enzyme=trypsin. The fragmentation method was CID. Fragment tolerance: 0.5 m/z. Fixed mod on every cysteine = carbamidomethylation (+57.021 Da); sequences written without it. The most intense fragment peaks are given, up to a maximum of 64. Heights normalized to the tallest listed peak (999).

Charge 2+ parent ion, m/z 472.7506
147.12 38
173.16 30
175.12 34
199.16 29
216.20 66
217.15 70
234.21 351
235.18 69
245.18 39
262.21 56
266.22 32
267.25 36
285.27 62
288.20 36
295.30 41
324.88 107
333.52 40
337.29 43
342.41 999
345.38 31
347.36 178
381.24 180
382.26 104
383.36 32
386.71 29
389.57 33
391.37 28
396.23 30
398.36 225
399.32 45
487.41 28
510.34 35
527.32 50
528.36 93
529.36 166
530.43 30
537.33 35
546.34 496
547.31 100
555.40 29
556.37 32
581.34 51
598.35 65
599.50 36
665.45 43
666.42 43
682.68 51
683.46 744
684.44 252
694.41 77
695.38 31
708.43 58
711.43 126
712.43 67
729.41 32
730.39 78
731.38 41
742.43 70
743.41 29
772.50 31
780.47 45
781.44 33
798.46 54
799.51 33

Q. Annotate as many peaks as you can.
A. 147.12: y1 +K; 347.36: y3 +LS; 546.34: y5 +QA; 683.46: y6 +H; 342.41: y6^2; 262.21: b2 +NF; 527.32: b4 +HQ; 598.35: b5 +A; 711.43: b6 +L; 798.46: b7 +S; 216.20: y2-18; 217.15: y2-17; 528.36: y5-18; 529.36: y5-17; 665.45: y6-18; 666.42: y6-17; 245.18: b2-17; 381.24: b3-18; 510.34: b4-17; 581.34: b5-17; 694.41: b6-17; 780.47: b7-18; 234.21: y2 or a2; 530.43: y5-17 M+1; 547.31: y5 M+1; 684.44: y6 M+1; 695.38: b6-17 M+1; 712.43: b6 M+1; 799.51: b7 M+1

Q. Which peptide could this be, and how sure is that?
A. NFHQALSK - 0.99

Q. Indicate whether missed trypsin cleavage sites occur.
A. Count: 0.